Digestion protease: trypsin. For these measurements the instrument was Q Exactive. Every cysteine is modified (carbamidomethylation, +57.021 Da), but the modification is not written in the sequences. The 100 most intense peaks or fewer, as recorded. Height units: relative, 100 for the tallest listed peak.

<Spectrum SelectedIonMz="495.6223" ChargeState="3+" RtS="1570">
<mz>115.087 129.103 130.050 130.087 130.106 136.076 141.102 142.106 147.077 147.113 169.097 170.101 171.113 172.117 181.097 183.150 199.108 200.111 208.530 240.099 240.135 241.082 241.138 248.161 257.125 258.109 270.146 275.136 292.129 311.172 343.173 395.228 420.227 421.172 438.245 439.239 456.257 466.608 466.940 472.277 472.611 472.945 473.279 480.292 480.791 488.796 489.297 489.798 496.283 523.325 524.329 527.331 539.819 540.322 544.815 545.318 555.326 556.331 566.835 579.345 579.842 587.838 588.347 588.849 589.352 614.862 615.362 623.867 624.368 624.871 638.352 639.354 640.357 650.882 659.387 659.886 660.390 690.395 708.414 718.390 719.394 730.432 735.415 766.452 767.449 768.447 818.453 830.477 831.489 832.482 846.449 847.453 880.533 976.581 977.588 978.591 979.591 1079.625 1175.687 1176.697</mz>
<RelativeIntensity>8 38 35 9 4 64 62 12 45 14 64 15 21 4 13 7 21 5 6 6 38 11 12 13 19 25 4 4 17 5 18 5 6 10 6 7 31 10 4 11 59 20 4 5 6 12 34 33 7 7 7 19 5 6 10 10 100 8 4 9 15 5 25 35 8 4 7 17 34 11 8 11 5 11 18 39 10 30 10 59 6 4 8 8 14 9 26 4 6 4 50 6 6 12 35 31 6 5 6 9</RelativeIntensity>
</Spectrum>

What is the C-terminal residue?
That is lysine (K).

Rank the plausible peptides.
- APAAPTPLKDKFTK (confidence 99%)

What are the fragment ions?
  129.103 y_1-H2O
  130.087 y_1-NH3
  130.106 y_1-H2O 13C
  141.102 a_2
  142.106 a_2 13C
  147.113 y_1
  169.097 b_2
  170.101 b_2 13C
  240.135 b_3
  241.138 b_3 13C
  248.161 y_2
  311.172 b_4
  395.228 y_3
  488.796 y_8++
  523.325 y_4
  638.352 y_5
  766.452 y_6
  830.477 b_9-NH3
  976.581 y_8

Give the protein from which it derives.
DNA-binding protein (WT26_24830, A0A1B4PZ09, Burkholderia cepacia), residues 42 to 55 (not unique: other genes encoding it, 6).

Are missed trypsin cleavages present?
2 altogether: after K9 and K11.

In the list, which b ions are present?
b2, b3 and b4.

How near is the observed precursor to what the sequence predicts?
We calculate m/z 495.6206, so the error is +3.5 ppm.